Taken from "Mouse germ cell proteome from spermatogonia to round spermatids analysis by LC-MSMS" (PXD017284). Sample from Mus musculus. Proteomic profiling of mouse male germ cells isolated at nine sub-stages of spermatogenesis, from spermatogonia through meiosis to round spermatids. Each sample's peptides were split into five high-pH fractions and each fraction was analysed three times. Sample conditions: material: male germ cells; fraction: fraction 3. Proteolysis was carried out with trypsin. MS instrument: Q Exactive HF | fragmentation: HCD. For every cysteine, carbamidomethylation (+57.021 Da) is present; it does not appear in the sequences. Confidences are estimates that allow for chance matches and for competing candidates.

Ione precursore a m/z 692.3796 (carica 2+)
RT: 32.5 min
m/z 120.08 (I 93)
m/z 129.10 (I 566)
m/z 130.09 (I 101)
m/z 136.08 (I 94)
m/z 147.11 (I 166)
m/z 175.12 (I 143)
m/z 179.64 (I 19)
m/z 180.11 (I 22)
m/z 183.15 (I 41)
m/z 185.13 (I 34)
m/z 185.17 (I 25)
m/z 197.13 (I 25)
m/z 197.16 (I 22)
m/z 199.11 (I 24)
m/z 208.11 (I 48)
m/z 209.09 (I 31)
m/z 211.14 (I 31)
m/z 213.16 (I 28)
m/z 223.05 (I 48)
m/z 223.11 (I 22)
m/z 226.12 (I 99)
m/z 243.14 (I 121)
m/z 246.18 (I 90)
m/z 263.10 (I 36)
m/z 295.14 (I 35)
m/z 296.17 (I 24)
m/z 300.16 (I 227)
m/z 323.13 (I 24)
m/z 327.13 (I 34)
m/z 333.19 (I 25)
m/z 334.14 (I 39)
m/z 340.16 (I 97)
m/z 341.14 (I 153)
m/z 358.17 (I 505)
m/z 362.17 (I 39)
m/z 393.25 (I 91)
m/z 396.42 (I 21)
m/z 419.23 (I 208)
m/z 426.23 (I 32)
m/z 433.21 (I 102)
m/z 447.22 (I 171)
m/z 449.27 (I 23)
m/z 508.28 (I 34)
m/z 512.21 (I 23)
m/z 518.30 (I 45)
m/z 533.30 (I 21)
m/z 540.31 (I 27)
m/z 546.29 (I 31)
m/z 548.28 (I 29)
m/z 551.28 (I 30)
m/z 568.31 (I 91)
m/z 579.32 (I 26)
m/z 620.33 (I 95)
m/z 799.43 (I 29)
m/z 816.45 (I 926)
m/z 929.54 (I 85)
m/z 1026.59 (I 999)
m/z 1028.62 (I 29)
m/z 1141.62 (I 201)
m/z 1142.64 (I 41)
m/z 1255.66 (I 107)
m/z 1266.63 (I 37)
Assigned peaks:
mz,ion
1026.59,y10
816.45,y8
358.17,b3
1141.62,y11
341.14,b3-NH3
175.12,y1
243.14,b2
1255.66,y12
226.12,b2-NH3
340.16,b3-H2O
620.33,y6
568.31,b5
929.54,y9
183.15,internal PL-CO
327.13,internal NDP
426.23,b8(2+)
211.14,internal PL
546.29,b11-NH3(2+)
551.28,b5-NH3
799.43,y8-NH3
197.13,internal PV
333.19,y3
533.30,y5
Possible sequences:
1) KNDPLPVSTVGTR | near certain
Mass error: -5.1 ppm
Matched intensity: 59%
Cleavages seen: 9 of 12
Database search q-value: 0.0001
Organism: Mus musculus